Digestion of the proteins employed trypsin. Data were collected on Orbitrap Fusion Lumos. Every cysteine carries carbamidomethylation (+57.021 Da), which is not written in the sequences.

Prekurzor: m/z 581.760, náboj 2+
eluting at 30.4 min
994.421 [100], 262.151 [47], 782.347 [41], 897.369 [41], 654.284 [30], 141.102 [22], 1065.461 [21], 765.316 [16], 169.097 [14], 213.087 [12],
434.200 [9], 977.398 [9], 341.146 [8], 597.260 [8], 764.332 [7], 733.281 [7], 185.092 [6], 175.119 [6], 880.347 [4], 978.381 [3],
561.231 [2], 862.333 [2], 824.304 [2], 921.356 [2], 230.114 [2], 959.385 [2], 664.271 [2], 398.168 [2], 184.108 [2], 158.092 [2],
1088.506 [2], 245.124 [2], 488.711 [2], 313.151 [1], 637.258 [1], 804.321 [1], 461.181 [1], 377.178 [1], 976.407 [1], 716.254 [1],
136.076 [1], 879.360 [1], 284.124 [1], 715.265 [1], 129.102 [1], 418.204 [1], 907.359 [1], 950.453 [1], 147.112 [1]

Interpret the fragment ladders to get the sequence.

The precursor, m/z 581.760 with charge state 2+, has neutral mass 1161.505 Da.

y series from the C-terminal end, starting value H2O + H+ (19.018):
y1 175.119: +156.101 = R
y2 262.151: +87.032 = S
y3 377.178: +115.027 = D
y4 434.200: +57.022 = G
y5 597.260: +163.060 = Y
y6 654.284: +57.024 = G
y7 782.347: +128.063 = Q
y8 897.369: +115.022 = D
y9 994.421: +97.052 = P
y10 1065.461: +71.040 = A
End of the y ladder to MH+: 97.05 = P

The matching sequence is PAPDQGYGDSR, which has a calculated mass of 1161.505 Da.

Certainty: confident
Peaks accounted for: 994.421 is y9 | 262.151 is y2 | 782.347 is y7 | 897.369 is y8 | 654.284 is y6 | 141.102 is a2 | 1065.461 is y10 | 765.316 is y7-NH3 | 169.097 is b2 | 213.087 is PD internal | 434.200 is y4 | 977.398 is y9-NH3 | 341.146 is PDQ internal | 597.260 is y5 | 764.332 is y7-H2O | 185.092 is PD-CO internal | 175.119 is y1 | 880.347 is y8-NH3 | 561.231 is PDQGY internal | 398.168 is PDQG internal | 158.092 is y1-NH3 | 245.124 is y2-NH3 | 488.711 is y9-H2O++ | 637.258 is y6-NH3 | 377.178 is y3 | 976.407 is y9-H2O | 136.076 is immonium Y | 879.360 is y8-H2O | 284.124 is APD internal